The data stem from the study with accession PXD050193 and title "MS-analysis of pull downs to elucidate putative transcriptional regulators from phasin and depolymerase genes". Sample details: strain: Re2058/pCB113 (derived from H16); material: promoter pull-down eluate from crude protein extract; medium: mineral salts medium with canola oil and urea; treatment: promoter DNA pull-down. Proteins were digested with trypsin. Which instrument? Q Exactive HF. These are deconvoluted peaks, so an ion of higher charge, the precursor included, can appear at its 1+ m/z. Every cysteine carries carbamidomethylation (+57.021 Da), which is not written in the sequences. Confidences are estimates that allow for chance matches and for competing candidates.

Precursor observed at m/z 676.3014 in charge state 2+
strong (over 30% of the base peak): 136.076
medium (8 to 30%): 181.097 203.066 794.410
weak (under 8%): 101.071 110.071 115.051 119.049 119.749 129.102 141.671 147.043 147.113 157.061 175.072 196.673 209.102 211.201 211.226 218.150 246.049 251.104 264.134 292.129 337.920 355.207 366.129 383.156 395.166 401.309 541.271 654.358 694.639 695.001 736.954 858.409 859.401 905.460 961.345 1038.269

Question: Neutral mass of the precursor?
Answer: 1350.588 Da; that is (m/z − 1.00728) times 2.

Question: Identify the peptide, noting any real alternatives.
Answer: SDYQGM[Oxidation]LGEHAK, 0.99

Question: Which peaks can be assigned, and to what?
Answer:
- y1, 147.113
- y2, 218.150
- y3, 355.207
- y5, 541.271
- y6, 654.358
- y8, 858.409
- b2, 203.066
- b3, 366.129
- y1-H2O, 129.102
- y8-CH4SO, 794.410
- a2, 175.072
- internal HA, 209.102
- internal YQ-CO, 264.134
- internal YQ, 292.129
- internal GEHA, 395.166
- Imm-Q, 101.071
- Imm-H, 110.071
- Imm-Y, 136.076

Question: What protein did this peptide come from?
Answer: Peptidoglycan-associated lipoprotein (opcL, Q0K7W6), residues 77 to 88.

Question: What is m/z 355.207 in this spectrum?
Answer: m/z 355.207 = y3; the last 3 residues (HAK), charge 1+.

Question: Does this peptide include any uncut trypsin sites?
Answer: No missed cleavages.

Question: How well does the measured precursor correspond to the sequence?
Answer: Calc. m/z 676.3010, error +0.6 ppm.